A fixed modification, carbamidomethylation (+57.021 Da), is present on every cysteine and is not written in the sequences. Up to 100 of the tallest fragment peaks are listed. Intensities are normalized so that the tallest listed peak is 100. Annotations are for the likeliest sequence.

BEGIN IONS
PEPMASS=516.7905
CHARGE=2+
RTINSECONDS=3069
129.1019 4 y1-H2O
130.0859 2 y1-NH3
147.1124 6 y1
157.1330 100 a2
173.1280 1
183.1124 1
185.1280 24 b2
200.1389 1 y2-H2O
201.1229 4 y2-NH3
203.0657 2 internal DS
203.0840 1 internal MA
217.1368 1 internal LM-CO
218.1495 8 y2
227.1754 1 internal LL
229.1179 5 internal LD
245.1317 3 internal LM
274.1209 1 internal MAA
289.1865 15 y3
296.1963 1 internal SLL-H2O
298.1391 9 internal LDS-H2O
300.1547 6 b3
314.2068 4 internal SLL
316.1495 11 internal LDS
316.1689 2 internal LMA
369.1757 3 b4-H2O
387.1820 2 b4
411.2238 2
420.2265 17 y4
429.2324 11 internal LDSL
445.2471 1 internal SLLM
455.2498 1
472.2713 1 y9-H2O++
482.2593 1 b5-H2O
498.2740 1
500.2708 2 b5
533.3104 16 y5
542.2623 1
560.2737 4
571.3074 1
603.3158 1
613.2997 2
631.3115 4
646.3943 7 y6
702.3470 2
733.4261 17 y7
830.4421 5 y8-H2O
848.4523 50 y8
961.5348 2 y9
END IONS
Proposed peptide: ALDSLLMAAK
Confidence in the match: 0.99
Mods: none
Molecular formula: C45H81N11O14S
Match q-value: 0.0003
Measured neutral mass: 1031.566 Da

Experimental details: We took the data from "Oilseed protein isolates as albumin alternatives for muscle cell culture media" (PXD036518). The sample: organism: Brassica napus; material: rapeseed protein isolate; extract: alkaline extraction, acid precipitation, soluble at pH 7.2, ultrafiltration 3 kDa. The digest was prepared with trypsin. Spectra from Orbitrap Exploris 480, fragmentation method HCD.